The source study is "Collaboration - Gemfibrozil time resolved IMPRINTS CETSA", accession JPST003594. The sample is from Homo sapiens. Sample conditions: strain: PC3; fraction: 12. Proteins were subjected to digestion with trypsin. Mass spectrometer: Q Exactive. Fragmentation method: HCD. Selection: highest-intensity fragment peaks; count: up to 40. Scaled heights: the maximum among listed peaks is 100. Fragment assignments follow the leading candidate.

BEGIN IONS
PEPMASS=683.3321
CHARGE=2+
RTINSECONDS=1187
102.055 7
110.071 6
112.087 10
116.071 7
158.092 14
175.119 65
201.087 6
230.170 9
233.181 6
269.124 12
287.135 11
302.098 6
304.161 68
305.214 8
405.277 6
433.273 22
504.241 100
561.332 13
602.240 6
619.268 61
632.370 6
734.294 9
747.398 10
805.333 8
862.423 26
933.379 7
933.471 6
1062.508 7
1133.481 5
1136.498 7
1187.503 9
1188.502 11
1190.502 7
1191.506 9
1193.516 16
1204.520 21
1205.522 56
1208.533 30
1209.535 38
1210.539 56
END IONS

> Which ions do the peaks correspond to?
175.119 → y1
304.161 → y2
504.241 → y4
619.268 → y5
734.294 → y6
805.333 → y7
433.273 → b1
561.332 → b2
632.370 → b3
747.398 → b4
862.423 → b5
1062.508 → b7
158.092 → y1-NH3
287.135 → y2-NH3
602.240 → y5-NH3
405.277 → a1
201.087 → int AE
302.098 → int ADD
102.055 → E immonium
112.087 → R-NH3 immonium
305.214 → tag ion

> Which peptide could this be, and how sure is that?
* [TMTpro]-QQADDAEER (confident, 99%)

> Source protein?
Isoform 2 of Tropomyosin alpha-3 chain (TPM3, P06753-2), residues 19 to 27 (shared; other genes: 1).

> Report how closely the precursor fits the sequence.
Error +0.3 ppm vs. calculated m/z 683.3319.

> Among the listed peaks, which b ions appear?
b1, b2, b3, b4, b5 and b7.

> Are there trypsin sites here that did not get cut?
None.